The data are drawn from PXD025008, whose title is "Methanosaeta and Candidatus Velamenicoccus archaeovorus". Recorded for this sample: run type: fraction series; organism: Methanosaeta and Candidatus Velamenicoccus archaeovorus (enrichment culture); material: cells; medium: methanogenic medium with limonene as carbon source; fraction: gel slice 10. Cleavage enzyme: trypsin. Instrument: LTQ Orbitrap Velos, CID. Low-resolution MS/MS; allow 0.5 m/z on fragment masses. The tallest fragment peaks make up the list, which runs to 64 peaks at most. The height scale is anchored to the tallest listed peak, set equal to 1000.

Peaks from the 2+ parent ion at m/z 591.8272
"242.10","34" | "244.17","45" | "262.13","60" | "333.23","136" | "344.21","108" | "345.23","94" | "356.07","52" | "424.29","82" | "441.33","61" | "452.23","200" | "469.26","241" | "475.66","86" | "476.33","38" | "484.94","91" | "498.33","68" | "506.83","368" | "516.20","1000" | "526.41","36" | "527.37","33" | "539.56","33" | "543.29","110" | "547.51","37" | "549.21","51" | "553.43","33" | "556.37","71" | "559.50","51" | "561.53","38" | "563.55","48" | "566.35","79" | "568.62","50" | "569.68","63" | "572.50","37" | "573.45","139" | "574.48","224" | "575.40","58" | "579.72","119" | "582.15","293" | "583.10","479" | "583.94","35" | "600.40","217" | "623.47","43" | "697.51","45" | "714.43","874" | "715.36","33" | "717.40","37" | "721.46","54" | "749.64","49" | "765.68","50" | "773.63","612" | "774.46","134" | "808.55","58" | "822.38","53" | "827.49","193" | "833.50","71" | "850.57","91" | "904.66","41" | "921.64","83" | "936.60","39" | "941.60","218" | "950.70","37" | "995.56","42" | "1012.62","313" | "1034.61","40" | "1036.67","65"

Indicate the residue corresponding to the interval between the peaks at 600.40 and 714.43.
Subtraction gives 114.03, which matches the residue mass of asparagine (N) (114.04).

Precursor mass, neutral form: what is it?
Computed: 1181.640 Da. Method: (m/z − 1.00728) × 2.

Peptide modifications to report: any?
Nope.

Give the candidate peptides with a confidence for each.
AVANINGPIADK
Match probability: 0.99
Lower-ranked matches: none in contention

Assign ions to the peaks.
242.10 b3, 244.17 y2-H2O, 262.13 y2, 333.23 y3, 441.33 a5, 452.23 b5-NH3, 469.26 b5, 506.83 y10++, 526.41 y5-NH3, 543.29 y5, 556.37 y11++, 566.35 b6-NH3, 583.10 prec-H2O++, 600.40 y6, 714.43 y7, 715.36 y7 iso1, 827.49 y8, 833.50 b9-NH3, 850.57 b9, 921.64 b10, 941.60 y9, 995.56 y10-NH3, 1012.62 y10, 1036.67 b11